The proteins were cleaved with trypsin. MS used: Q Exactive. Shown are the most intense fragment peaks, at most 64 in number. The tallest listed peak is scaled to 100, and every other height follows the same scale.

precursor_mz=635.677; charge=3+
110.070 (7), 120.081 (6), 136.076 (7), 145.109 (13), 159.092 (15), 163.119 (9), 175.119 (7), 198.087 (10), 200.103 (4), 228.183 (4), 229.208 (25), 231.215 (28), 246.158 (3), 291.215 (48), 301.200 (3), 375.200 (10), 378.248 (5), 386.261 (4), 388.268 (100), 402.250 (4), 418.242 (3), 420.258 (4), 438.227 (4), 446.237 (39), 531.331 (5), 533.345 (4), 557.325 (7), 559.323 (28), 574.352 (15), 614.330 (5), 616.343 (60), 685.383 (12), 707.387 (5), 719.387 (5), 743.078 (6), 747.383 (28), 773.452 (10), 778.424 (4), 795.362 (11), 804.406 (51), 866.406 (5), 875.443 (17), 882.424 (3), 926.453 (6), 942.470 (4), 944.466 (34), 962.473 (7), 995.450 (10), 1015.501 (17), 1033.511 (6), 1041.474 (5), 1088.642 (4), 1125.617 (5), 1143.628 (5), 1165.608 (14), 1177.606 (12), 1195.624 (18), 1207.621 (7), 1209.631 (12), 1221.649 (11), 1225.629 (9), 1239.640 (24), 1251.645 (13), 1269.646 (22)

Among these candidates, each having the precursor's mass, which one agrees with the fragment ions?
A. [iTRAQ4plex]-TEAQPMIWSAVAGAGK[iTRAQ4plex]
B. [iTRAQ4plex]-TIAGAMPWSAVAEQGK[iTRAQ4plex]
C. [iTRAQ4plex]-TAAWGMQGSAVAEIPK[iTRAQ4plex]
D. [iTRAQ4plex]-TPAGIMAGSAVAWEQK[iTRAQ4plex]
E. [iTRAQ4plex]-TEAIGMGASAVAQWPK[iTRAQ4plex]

Best fit: E
Matched b and y ions by option: 4 for A, 2 for B, 4 for C, 2 for D and 13 for E.

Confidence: near certain
Marked peaks:
ion	m/z
y(2)	388.268
b(5)	616.343
b(7)	804.406
y(1)	291.215
b(3)	446.237
b(9)-H2O	944.466
b(4)	559.323
b(6)	747.383
b(10)-H2O	1015.501
b(8)	875.443
imm W	159.092
y(3)	574.352
cleaved tag	145.109
y(4)-NH3	685.383
b(2)	375.200
y(3)-NH3	557.325
b(9)	962.473
b(10)	1033.511
a(6)	719.387
a(4)	531.331
int AQ	200.103
a(3)	418.242
b(1)	246.158